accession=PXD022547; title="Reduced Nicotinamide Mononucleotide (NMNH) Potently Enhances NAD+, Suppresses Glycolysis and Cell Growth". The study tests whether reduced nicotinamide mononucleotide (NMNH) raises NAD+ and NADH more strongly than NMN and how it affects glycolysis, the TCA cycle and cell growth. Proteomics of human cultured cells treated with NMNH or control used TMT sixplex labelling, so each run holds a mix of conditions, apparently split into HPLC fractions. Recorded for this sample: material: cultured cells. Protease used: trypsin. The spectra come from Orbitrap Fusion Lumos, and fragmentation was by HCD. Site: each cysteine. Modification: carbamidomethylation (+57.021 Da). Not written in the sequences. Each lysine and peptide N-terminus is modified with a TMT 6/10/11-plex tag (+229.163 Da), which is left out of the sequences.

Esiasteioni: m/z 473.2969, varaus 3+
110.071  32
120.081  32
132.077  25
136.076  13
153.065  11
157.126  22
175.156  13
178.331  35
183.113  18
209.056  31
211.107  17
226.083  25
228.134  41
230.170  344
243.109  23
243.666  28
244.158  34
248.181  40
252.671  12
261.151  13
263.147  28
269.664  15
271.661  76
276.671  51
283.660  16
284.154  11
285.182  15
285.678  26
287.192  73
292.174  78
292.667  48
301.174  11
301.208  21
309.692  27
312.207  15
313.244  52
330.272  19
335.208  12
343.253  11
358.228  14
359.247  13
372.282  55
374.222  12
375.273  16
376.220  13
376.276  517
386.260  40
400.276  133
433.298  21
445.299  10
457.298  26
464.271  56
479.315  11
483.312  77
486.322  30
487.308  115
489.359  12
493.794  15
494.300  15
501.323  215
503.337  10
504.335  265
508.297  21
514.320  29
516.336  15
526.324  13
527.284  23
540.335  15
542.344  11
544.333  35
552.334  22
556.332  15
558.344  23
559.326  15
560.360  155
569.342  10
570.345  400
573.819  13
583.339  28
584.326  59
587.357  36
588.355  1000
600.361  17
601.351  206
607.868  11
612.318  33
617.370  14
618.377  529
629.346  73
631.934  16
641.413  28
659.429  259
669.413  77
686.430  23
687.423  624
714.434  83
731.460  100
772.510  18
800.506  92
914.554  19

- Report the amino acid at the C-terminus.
  K = lysine.

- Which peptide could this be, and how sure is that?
  GLTSVINQK - 0.99

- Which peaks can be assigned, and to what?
  376.276 (y1); 504.335 (y2); 252.671 (y2(2+)); 618.377 (y3); 309.692 (y3(2+)); 731.460 (y4); 287.192 (b1); 400.276 (b2); 501.323 (b3); 588.355 (b4); 687.423 (b5); 800.506 (b6); 914.554 (b7); 359.247 (y1-NH3); 486.322 (y2-H2O); 487.308 (y2-NH3); 244.158 (y2-NH3(2+)); 601.351 (y3-NH3); 714.434 (y4-NH3); 483.312 (b3-H2O); 570.345 (b4-H2O); 669.413 (b5-H2O); 372.282 (a2); 560.360 (a4); 659.429 (a5); 772.510 (a6); 228.134 (internal IN); 243.109 (internal NQ); 230.170 (whole tag)

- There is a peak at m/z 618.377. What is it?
  The peak at m/z 618.377 belongs to y3, i.e. the last 3 residues (NQK), charge 1+.

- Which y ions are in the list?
  y1, y2, y3 and y4.

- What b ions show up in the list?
  b1, b2, b3, b4, b5, b6 and b7.

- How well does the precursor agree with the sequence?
  The calculated m/z is 473.2975, so the error is -1.2 ppm.